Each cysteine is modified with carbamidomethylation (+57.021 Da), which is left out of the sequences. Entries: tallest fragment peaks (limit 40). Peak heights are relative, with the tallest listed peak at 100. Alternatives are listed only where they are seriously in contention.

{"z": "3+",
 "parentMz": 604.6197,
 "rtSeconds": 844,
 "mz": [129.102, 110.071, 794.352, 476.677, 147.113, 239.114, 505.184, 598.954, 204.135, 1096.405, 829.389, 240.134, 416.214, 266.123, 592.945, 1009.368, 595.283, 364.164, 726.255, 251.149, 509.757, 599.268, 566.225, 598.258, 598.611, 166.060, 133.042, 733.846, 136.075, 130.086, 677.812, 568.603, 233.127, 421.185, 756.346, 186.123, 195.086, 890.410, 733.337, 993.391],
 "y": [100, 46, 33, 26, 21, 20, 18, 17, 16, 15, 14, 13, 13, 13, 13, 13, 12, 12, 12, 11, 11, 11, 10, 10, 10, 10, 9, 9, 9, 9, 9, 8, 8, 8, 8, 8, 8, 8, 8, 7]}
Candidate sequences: {"HQSIHTGEKPFECNK": "90%"}
Formula: C77H118N24O25S
Calculated mass: 1810.8421 Da
Mass error: -2.6 ppm
Share of listed intensity explained: 48%
Cleavages seen: 5 of 14
Labelled peaks: 110.07 = Imm-H | 129.10 = y1-H2O | 130.09 = y1-NH3 | 133.04 = Imm-C(cam) | 147.11 = y1 | 266.12 = b2 | 416.21 = TGEK internal | 421.19 = y3 | 509.76 = b9^2 | 598.61 = prec-H2O^3 | 794.35 = y6 | 829.39 = y14-NH3^2 | 890.41 = b8

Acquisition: The sample: run type: standard. Peptides were fragmented with HCD. Material: synthetic peptides.